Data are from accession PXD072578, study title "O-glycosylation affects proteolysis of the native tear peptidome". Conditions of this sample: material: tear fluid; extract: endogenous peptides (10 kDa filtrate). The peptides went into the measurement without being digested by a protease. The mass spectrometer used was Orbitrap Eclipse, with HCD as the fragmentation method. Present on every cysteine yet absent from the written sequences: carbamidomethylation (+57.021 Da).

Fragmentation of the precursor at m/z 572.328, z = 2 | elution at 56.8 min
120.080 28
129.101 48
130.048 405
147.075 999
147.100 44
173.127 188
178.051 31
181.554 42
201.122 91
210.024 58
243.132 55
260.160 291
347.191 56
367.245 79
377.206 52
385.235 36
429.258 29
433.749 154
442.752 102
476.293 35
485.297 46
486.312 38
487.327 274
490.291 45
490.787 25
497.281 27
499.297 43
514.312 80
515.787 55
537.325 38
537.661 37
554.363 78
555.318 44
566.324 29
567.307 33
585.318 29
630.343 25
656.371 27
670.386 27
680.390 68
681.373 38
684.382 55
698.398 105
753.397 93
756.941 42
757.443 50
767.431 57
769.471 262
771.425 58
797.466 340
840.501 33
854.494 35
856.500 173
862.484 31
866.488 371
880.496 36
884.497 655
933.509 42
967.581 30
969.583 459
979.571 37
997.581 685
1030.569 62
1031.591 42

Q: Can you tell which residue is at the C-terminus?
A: Glutamine (Q).

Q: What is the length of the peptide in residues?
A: It has 10 residues.

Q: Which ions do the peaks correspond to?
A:
m/z 147.075: y1 +Q
m/z 260.160: y2 +L
m/z 347.191: y3 +S
m/z 630.343: y6 +PSV
m/z 933.509: y8 +RF
m/z 1030.569: y9 +P
m/z 515.787: y9^2+
m/z 367.245: b3 +LPR
m/z 514.312: b4 +F
m/z 698.398: b6 +PS
m/z 797.466: b7 +V
m/z 884.497: b8 +S
m/z 442.752: b8^2+
m/z 997.581: b9 +L
m/z 499.297: b9^2+
m/z 130.048: y1-17
m/z 243.132: y2-17
m/z 497.281: b4-17
m/z 680.390: b6-18
m/z 681.373: b6-17
m/z 866.488: b8-18
m/z 433.749: b8-18^2+
m/z 979.571: b9-18
m/z 490.291: b9-18^2+
m/z 490.787: b9-17^2+
m/z 769.471: a7
m/z 856.500: a8
m/z 969.583: a9
m/z 173.127: internal-SL-28
m/z 201.122: internal-SL
m/z 585.318: internal-PRFPS
m/z 684.382: internal-PRFPSV
m/z 120.080: imm F

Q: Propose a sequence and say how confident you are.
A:
1. LPRFPSVSLQ, 99%